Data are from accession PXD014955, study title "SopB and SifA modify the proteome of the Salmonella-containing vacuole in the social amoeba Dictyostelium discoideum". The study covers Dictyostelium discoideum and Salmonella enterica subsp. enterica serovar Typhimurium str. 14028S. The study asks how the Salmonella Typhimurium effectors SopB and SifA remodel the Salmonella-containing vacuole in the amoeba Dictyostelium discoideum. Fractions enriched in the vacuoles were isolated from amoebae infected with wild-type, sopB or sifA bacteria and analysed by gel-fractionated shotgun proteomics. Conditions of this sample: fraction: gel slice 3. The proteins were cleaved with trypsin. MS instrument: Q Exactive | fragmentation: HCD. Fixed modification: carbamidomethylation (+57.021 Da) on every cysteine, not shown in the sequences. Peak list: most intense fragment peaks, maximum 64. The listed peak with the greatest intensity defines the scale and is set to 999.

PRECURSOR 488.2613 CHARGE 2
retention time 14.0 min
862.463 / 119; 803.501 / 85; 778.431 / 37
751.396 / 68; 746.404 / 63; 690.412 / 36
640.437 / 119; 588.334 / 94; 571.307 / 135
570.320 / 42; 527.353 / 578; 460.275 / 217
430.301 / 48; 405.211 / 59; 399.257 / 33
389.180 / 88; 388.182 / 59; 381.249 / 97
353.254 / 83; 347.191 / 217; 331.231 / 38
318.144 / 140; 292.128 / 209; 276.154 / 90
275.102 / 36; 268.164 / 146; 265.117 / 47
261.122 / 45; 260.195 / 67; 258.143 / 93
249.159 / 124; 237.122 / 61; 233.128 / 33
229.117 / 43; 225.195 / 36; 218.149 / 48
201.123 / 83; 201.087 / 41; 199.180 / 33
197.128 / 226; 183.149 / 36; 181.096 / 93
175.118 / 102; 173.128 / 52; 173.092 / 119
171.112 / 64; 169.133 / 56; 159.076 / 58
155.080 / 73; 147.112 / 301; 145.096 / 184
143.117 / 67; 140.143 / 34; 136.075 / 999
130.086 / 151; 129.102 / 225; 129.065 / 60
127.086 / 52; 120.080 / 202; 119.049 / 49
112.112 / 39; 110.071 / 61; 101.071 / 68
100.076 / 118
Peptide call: [Gln->pyro-Glu]-QIYQIAEK
Confidence: high, 99%
Modifications: cyclisation to pyroglutamate on the N-terminus
Chemical formula: C45H70N10O14
Calculated monoisotopic mass: 974.5073 Da
Precursor error: +0.8 ppm
Share of listed intensity explained: 42%
Bonds covered: 6 of 7
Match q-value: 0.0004
From protein: Ras GTPase-activating-like protein rgaA (rgaA, Q54K32)
Protein positions: 378-385
Precursor neutral mass: 974.508 Da
Residues the ladder does not order: Q1-I2
Ions assigned: 147.11 (y1), 276.15 (y2), 347.19 (y3), 460.28 (y4), 588.33 (y5), 751.40 (y6), 388.18 (b3), 129.10 (y1-H2O), 130.09 (y1-NH3), 258.14 (y2-H2O), 570.32 (y5-H2O), 571.31 (y5-NH3), 197.13 (a2), 405.21 (internal IYQ), 101.07 (immonium Q), 136.08 (immonium Y)